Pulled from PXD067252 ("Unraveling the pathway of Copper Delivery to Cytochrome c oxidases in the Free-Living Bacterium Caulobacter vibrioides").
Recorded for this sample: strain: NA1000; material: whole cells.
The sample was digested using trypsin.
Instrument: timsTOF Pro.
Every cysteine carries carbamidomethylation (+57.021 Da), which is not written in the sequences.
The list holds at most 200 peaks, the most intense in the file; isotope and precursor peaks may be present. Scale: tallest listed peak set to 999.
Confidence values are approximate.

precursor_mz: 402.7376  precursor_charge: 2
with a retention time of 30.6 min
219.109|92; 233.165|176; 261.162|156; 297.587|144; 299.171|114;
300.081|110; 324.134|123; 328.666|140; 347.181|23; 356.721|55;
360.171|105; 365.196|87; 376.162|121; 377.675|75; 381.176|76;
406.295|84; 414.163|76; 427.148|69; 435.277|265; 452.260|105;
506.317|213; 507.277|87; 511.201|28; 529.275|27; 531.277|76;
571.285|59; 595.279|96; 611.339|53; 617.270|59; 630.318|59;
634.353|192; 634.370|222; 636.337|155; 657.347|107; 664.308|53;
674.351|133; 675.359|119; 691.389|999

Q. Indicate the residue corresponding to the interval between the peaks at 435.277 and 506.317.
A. Between the peaks lies a gap of 71.040, matching alanine (A), for which the residue mass is 71.037.

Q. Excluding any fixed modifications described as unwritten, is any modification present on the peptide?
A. No, none to report.

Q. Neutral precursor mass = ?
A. Take the m/z, subtract 1.00728, multiply what remains by 2, and you get 803.461 Da.

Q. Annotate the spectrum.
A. 435.28 y3 +FIR, 506.32 y4 +A, 634.37 y5 +Q, 691.39 y6 +G, 299.17 b3 +LGQ, 674.35 y6-NH3, 233.17 int. FI-CO, 261.16 int. FI, 675.36 y6-NH3+i

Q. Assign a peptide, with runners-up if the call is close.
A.
#1 LGQAFIR (prob. 95%)

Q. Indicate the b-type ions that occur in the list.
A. b3.